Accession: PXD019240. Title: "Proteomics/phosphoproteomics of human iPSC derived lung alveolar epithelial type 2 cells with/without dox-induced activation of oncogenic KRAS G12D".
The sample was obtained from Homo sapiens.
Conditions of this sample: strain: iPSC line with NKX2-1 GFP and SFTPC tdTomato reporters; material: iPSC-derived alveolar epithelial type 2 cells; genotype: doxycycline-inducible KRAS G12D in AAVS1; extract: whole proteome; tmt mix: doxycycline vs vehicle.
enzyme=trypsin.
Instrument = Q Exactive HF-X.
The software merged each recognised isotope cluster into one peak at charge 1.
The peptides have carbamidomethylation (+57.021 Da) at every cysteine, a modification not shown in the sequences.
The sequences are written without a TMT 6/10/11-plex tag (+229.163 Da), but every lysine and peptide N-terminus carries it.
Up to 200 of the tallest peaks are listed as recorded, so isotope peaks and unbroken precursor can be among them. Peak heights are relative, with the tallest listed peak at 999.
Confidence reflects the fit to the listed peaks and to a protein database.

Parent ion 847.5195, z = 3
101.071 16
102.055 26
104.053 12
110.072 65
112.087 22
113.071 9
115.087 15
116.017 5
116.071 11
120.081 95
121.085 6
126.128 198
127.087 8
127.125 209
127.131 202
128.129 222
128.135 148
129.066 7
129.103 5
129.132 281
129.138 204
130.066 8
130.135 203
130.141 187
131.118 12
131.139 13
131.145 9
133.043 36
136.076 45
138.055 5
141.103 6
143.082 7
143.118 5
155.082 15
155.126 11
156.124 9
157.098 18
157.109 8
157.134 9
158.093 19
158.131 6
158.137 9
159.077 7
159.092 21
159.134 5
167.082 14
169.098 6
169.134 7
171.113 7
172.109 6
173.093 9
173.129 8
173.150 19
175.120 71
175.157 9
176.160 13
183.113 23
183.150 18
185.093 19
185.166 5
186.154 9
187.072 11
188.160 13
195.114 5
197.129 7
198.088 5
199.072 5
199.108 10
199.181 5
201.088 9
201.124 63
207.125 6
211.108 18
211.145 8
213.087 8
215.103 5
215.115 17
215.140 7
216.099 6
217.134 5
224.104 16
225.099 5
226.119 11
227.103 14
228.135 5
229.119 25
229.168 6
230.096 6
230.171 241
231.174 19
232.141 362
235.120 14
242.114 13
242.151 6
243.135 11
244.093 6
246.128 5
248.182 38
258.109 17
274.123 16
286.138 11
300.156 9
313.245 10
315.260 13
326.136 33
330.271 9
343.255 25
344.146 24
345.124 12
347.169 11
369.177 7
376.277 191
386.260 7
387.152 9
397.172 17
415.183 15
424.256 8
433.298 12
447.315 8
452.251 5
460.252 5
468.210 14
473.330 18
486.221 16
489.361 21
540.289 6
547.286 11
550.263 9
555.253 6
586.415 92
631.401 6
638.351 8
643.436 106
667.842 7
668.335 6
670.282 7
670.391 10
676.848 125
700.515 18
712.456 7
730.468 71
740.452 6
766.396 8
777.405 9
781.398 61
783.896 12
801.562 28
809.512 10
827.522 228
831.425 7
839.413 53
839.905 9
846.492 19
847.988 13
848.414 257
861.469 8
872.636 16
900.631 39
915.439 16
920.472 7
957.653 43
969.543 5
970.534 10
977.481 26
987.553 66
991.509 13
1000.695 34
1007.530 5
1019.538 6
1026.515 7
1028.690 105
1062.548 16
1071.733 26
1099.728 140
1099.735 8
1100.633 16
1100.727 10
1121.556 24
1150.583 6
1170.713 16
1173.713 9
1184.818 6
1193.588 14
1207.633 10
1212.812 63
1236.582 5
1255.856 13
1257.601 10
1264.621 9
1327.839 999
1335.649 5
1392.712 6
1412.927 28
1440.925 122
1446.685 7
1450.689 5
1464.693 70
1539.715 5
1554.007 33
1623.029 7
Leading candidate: LKTVGAALDILCPSGPIK - 0.99
Modified residues: only the fixed ones; Molecular formula: C107[13C]12H205N24[15N]3O30S; Precursor mass error: -0.5 ppm; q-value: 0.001; Measured neutral mass: 2539.537 Da; Order not fixed by the main ion series: none
Ion assignments: 1327.839: b9; 129.132: reporter; 230.171: whole tag; 827.522: y6; 128.129: reporter; 127.125: reporter; 129.138: reporter; 130.135: reporter; 127.131: reporter; 126.128: reporter; 376.277: y1; 130.141: reporter; 128.135: reporter; 1099.728: b7; 1440.925: b10; 643.436: y4; 1028.690: b6; 586.415: y3; 730.468: y5; 987.553: y7; 201.124: internal TV; 1212.812: b8; 957.653: b5; 900.631: b4; 133.043: immonium C(cam); 1000.695: a6; 1554.007: b11; 801.562: b3; 1412.927: a10; 1071.733: a7; 229.119: internal LD; 343.255: b1; 183.113: internal TV-H2O; 489.361: y2; 231.174: whole tag M+1; 185.093: internal PS; 700.515: b2; 157.098: internal VG; 183.150: internal PI-CO; 1100.633: y8; 872.636: a4; 101.071: internal GA-CO; 224.104: internal PSG-H2O; 274.123: internal LC; 155.082: internal GP; 115.087: internal AA-CO; 167.082: internal PS-H2O; 242.114: internal PSG; 315.260: a1; 131.139: reporter; 345.124: internal CPS; 809.512: y6-H2O; 970.534: y7-NH3; 1100.727: b7 M+1; 300.156: internal ALD; 131.145: reporter; 173.129: internal TV-CO; 127.087: internal GP-CO; 211.145: internal PI; 712.456: y5-H2O; 129.066: internal GA; 143.082: internal AA; 1184.818: a8; 969.543: y7-H2O; 452.251: internal PSGPI; 228.135: internal VGA; 246.128: internal LC-CO; 129.103: internal VG-CO